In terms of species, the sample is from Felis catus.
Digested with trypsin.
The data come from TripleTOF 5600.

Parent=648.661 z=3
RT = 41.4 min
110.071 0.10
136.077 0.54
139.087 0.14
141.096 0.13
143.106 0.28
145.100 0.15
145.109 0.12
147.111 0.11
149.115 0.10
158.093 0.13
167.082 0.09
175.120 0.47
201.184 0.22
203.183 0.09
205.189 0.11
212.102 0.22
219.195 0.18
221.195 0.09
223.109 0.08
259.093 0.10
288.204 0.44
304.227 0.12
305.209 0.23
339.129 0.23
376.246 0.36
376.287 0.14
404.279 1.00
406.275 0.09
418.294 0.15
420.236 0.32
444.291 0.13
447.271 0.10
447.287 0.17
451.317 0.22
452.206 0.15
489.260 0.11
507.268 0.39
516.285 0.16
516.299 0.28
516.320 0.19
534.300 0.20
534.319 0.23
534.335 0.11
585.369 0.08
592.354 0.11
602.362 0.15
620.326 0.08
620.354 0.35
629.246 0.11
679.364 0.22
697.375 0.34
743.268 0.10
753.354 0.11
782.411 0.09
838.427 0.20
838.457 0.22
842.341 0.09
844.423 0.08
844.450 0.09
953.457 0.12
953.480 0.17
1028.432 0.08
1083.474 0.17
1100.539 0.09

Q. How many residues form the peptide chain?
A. Residues: 15.

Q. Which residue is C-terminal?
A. It is arginine (R).

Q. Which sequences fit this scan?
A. (itraq8)-AASYFFDGSSYAVVR
Match probability: 99%

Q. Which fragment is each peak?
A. 175.120 (y1); 444.291 (y4); 838.457 (y8); 953.480 (y9); 1100.539 (y10); 376.246 (b1); 447.287 (b2); 534.319 (b3); 697.375 (b4); 844.450 (b5); 158.093 (y1-NH3); 516.299 (b3-H2O); 679.364 (b4-H2O); 136.077 (imm Y)

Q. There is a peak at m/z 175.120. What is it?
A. m/z 175.120 = y1; the last residue (R), charge 1+.

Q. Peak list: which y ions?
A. y1, y4, y8, y9 and y10.

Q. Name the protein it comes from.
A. Laminin subunit alpha 4 (LAMA4, A0ABI7VX17), residues 1130 to 1144.

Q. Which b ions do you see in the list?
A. b1, b2, b3, b4 and b5.